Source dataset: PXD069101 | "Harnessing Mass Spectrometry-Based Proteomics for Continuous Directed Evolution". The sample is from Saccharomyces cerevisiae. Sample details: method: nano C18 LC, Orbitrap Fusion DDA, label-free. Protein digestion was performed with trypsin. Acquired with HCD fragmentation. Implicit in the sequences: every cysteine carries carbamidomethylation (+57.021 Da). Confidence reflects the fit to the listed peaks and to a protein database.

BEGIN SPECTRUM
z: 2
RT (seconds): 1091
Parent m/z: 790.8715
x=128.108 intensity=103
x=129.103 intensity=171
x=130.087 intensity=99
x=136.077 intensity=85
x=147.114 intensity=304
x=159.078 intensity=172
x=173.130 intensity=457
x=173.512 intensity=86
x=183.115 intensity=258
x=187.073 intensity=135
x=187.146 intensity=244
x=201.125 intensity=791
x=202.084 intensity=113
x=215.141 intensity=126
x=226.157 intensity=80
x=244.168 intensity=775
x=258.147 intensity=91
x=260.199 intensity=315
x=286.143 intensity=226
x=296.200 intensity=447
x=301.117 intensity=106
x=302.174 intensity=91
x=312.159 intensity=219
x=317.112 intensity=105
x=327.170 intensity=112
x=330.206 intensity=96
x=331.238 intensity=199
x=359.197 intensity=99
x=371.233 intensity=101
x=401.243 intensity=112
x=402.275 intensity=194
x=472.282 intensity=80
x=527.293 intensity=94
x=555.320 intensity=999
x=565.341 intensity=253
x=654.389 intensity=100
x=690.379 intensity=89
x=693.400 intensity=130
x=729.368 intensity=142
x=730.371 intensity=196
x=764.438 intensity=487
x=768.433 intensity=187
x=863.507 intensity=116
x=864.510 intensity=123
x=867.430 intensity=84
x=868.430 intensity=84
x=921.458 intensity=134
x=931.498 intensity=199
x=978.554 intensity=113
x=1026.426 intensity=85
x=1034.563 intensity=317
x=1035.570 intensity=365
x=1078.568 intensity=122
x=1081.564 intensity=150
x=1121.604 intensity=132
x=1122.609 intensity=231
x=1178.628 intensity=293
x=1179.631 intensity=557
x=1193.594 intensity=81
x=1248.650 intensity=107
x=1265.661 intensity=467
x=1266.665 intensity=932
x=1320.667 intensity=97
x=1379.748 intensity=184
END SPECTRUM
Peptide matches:
  DANSDFYNVPVDPK: 99%
Elemental formula: C70H101N17O25
Theoretical neutral mass: 1579.7155 Da
Error: +8.2 ppm
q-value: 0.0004
Protein: Phosphoserine aminotransferase (SER1, P33330)
Position in protein: 313-326
Precursor neutral mass: 1579.728 Da
Termini: one end was not made by the enzyme
Stretches of unproven order: D1-A2, P10-V11
Annotated peaks: y1-H2O (129.103) | y1-NH3 (130.087) | imm Y (136.077) | y1 (147.114) | a2 (159.078) | b2 (187.073) | y2-H2O (226.157) | y2 (244.168) | int. VPV (296.200) | b3 (301.117) | int. PVD (312.159) | int. NSD (317.112) | y3 (359.197) | y5 (555.320) | y6 (654.389) | y7 (768.433) | y8 (931.498) | b9 (1026.426) | y9 (1078.568) | y10 (1193.594)